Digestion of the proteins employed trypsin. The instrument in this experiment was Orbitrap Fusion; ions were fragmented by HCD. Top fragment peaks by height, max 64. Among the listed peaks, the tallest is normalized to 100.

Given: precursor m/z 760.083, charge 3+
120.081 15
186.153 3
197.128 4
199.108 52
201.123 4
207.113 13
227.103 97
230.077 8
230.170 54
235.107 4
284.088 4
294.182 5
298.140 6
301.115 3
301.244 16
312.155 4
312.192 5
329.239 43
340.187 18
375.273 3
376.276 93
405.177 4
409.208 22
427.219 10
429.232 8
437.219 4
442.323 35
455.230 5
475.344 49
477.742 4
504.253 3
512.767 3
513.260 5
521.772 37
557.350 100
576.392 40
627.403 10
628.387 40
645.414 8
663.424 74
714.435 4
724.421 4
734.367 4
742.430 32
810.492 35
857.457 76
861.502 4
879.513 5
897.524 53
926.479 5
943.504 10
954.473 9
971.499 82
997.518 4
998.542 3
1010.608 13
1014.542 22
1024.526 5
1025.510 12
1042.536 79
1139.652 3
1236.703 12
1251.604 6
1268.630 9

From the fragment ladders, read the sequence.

Precursor (3+) at m/z 760.083: neutral mass 2277.227 Da.

y series, reading in from the C-terminus, initial value water plus a proton (19.018):
y1 376.276: +357.258 = K(+229.16)
y2 475.344: +99.068 = V
y3 576.392: +101.048 = T
y4 663.424: +87.032 = S
y5 810.492: +147.068 = F
y6 897.524: +87.032 = S
y7 1010.608: +113.084 = L/I
y8 1139.652: +129.044 = E
y9 1236.703: +97.051 = P
The gap from the last y ion to the whole peptide (MH+) is 1041.53, which corresponds to a gap that this step does not resolve

For the b series, read from the N-terminus and start from a proton (1.007):
b1 329.239: +328.232 = V with the terminal +229.16
b2 442.323: +113.084 = L/I
b3 557.350: +115.027 = D
b4 628.387: +71.037 = A
b5 742.430: +114.043 = N
b6 857.457: +115.027 = D
b7 971.499: +114.042 = N
b8 1042.536: +71.037 = A
b10 1268.630: +226.094 = a gap that fits E + P (order open)

Matched peptide: (tmt)-VLDANDNAPEISFSTVK(tmt). Calculated mass: 2277.226 Da. The steps do not tell L from I, so the letters chosen there are not shown by the ladders.

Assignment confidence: secure
Assigned peaks: imm F 120.081, int(PE-CO) 199.108, int(IS) 201.123, int(SF-CO) 207.113, int(PE) 227.103, int(ND) 230.077, cleaved tag 230.170, int(SF) 235.107, int(APE) 298.140, int(DAN) 301.115, a1 301.244, b1 329.239, int(PEI) 340.187, y1 376.276, int(PEIS) 427.219, b2 442.323, y2 475.344, b3 557.350, y3 576.392, b4 628.387, y4-H2O 645.414, y4 663.424, a5 714.435, b5-H2O 724.421, b5 742.430, y5 810.492, b6 857.457, y6-H2O 879.513, y6 897.524, a7 943.504, b7-NH3 954.473, b7 971.499, y7 1010.608, a8 1014.542, b8-H2O 1024.526, b8-NH3 1025.510, b8 1042.536, y8 1139.652, y9 1236.703, b10-NH3 1251.604, b10 1268.630